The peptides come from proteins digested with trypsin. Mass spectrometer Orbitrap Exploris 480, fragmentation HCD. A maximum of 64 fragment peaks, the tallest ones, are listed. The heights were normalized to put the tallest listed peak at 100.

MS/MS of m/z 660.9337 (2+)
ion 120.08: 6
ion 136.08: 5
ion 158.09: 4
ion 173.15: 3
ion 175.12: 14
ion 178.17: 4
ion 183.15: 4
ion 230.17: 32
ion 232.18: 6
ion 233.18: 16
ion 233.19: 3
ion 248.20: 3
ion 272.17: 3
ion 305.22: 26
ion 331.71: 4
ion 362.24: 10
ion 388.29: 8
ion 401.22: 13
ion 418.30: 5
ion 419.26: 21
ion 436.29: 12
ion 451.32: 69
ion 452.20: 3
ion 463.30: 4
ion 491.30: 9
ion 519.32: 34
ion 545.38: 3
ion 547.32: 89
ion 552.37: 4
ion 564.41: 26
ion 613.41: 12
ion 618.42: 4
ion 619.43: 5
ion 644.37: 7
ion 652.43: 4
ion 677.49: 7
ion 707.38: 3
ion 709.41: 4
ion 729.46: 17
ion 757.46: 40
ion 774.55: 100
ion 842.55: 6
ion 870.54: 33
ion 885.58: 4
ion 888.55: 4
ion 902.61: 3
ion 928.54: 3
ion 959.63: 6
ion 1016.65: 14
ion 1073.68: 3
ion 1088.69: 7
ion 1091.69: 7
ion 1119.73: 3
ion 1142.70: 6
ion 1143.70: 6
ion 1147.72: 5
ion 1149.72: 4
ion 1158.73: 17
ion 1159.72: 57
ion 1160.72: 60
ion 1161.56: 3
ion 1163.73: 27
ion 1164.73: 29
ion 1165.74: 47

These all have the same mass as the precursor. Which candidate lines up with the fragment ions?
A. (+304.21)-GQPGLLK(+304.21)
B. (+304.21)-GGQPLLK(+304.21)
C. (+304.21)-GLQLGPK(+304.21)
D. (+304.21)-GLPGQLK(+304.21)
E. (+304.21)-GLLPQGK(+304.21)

B ((+304.21)-GGQPLLK(+304.21)).

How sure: confident, 99%
Annotated peaks:
451.32: y1
564.41: y2
677.49: y3
774.55: y4
902.61: y5
959.63: y6
362.24: b1
419.26: b2
547.32: b3
644.37: b4
757.46: b5
870.54: b6
885.58: y5-NH3
519.32: a3
729.46: a5
842.55: a6
305.22: whole tag